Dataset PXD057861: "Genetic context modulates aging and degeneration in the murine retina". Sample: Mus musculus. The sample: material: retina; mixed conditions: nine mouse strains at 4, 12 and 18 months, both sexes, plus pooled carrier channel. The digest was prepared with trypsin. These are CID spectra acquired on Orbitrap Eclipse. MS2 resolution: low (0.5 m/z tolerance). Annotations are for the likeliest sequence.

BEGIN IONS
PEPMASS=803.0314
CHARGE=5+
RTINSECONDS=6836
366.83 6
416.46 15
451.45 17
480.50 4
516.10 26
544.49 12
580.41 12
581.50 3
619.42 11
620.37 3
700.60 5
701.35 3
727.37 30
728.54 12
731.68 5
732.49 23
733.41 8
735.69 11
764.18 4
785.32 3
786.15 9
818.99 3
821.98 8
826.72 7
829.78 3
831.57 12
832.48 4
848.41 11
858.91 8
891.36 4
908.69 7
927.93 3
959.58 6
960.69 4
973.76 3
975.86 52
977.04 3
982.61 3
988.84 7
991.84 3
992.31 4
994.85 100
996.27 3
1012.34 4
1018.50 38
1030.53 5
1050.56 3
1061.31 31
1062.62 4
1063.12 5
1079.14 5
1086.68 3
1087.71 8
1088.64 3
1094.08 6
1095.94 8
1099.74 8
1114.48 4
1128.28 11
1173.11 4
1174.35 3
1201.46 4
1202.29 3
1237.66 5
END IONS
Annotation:
  451.45 y1
  580.41 y2
  727.37 y3
  848.41 y16+++
  975.86 y19+++
  994.85 y20+++
  1018.50 y21+++
  1061.31 y22+++
  619.42 b4
  732.49 b5
  831.57 b6
  416.46 b6++
  959.58 b7
  516.10 b8++
  1087.71 b9
  544.49 b9++
  735.69 b12++
  581.50 y2 isotope
  620.37 b4 isotope
  728.54 y3 isotope
  733.41 b5 isotope
  832.48 b6 isotope
  960.69 b7 isotope
  1088.64 b9 isotope
Putative peptide: [+304.2071]-AGSVLVQAGPWVGYEQANC[+57.0215]K[+304.2071]GEQFVFEK[+304.2071]
Confidence: 90%
Modified residues: a TMTpro tag on the N-terminus, carbamidomethylation on C19, a TMTpro tag on K20 and a TMTpro tag on K28 | Molecular formula: C164[13C]21H283N39[15N]6O51S | Calculated mass: 4010.1182 Da | Matched intensity: 70% | Taxon: Mus musculus | Observed mass: 4010.121 Da | Stretches of unproven order: A1-V4, P10-V12, G13-V25